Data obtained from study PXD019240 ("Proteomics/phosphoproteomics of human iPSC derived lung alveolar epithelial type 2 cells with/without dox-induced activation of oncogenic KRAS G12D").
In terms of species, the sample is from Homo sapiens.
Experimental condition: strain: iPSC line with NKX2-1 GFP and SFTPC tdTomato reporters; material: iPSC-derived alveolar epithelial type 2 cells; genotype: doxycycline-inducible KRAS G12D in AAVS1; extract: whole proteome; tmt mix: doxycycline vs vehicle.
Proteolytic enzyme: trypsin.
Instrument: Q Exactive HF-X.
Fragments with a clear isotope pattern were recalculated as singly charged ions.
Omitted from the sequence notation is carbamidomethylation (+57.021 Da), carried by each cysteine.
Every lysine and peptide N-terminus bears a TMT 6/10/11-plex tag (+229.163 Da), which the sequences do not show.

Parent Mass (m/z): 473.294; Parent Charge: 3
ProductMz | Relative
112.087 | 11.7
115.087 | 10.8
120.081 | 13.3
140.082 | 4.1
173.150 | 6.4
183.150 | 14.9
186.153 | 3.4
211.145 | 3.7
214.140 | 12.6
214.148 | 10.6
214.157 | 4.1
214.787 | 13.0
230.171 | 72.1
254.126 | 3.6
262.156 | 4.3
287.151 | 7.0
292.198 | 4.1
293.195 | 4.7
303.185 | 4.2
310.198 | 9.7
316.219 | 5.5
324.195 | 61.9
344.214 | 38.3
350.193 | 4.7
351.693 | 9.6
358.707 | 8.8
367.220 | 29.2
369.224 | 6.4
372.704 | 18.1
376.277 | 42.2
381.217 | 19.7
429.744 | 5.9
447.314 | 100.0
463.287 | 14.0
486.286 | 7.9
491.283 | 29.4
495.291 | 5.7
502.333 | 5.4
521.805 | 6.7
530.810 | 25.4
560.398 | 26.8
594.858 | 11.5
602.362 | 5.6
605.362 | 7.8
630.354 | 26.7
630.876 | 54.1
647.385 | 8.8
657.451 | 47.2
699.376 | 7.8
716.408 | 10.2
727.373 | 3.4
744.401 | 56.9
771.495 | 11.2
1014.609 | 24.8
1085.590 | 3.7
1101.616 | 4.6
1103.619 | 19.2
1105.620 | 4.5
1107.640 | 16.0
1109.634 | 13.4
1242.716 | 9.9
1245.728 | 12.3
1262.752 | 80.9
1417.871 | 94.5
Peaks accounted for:
376.277	y1 +K
447.314	y2 +A
560.398	y3 +L
657.451	y4 +P
771.495	y5 +N
344.214	b1 +N
491.283	b2 +F
647.385	b3 +R
324.195	b3++
381.217	b4++ +N
429.744	b5++ +P
486.286	b6++ +L
521.805	b7++ +A
630.354	b3-NH3
744.401	b4-NH3
372.704	b4-NH3++
316.219	a1
463.287	a2
1417.871	p
183.150	internal PL-CO
211.145	internal PL
112.087	imm(R-NH3)
120.081	imm(F)
230.171	whole tag
Hits:
- NFRNPLAK - almost certain
Molecular formula: C59[13C]8H110N16[15N]2O15
Calculated mass: 1416.8607 Da
Matched intensity: 60%
Cleavages seen: 7 of 7
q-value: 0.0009
Organism: Homo sapiens
Order not fixed by the main ion series: none